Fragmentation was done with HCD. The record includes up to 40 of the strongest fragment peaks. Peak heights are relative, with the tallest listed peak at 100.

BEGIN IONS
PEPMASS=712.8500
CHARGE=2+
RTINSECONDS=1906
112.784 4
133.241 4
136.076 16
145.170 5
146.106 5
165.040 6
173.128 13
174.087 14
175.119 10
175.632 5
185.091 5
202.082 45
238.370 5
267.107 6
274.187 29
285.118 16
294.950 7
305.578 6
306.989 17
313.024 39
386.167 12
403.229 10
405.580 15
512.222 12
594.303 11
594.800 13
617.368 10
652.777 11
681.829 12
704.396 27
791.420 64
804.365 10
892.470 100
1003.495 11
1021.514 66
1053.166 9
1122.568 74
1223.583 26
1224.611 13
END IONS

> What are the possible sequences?
#1 NSTTETSSTLEVR (0.90)

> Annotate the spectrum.
174.087 [a2], 175.119 [y1], 202.082 [b2], 274.187 [y2], 285.118 [b3-H2O], 386.167 [b4-H2O], 403.229 [y3], 704.396 [y6], 791.420 [y7], 892.470 [y8], 1003.495 [y9-H2O], 1021.514 [y9], 1122.568 [y10]

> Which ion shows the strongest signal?
m/z 892.470 is identified as y8, representing the last 8 residues (TSSTLEVR), charge 1+.